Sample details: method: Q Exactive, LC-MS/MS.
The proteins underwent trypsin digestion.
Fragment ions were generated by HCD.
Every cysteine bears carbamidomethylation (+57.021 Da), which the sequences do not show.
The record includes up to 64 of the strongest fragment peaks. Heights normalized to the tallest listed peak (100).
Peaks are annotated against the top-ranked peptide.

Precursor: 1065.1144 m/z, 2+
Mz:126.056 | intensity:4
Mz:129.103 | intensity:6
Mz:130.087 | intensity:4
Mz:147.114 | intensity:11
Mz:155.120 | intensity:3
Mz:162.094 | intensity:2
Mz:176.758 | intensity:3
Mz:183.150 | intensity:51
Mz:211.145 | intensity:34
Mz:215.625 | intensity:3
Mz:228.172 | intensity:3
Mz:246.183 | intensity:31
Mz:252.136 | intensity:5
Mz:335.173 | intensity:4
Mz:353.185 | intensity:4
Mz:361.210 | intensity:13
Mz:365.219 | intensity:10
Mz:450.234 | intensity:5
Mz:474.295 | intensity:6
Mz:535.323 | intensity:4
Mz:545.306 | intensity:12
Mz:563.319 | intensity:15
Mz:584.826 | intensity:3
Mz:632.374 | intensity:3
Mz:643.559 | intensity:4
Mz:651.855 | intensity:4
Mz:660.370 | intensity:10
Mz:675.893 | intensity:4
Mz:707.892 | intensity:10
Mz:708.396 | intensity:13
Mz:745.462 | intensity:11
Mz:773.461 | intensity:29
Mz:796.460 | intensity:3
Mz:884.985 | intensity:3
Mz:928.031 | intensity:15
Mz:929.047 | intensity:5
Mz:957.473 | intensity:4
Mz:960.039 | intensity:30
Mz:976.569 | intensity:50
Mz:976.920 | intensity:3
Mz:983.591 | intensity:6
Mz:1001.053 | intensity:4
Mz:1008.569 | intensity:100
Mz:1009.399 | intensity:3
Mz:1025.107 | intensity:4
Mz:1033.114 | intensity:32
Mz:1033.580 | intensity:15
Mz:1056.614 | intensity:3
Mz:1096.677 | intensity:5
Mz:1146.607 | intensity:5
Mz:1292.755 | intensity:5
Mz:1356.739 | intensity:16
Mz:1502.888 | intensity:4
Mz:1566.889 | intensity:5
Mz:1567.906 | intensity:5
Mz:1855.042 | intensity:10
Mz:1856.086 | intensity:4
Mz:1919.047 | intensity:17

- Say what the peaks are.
  1008.569 → y19^2
183.150 → a2
976.569 → y19-64^2
211.145 → b2
1033.114 → parent-64^2
246.183 → y2
960.039 → y18^2
773.461 → b8
1919.047 → y18
1356.739 → y12
563.319 → b6
361.210 → y3
545.306 → b6-18
745.462 → a8
147.114 → y1
660.370 → b7
365.219 → b4
983.591 → b10
474.295 → y4
129.103 → y1-18
1146.607 → y10
1292.755 → y12-64
252.136 → int. PPG
1096.677 → b11
450.234 → int. PPGPT
1566.889 → y14
353.185 → int. PGPT
1502.888 → y14-64
130.087 → y1-17
535.323 → a6
632.374 → a7
228.172 → y2-18

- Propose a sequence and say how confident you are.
  LPPGPTPLPIIGNM[Oxidation]LQIDVK
Probability: 0.99

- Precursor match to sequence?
  Calc. m/z 1065.1056, error +8.3 ppm.

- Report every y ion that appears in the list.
  y1, y2, y3, y4, y10, y12, y14, y18 and y19.

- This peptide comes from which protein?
  Cytochrome P450 2C8 (CYP2C8, P10632), residues 29 to 48.

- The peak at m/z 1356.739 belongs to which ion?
  m/z 1356.739 corresponds to y12, i.e. the last 12 residues (PIIGNMLQIDVK), charge 1+.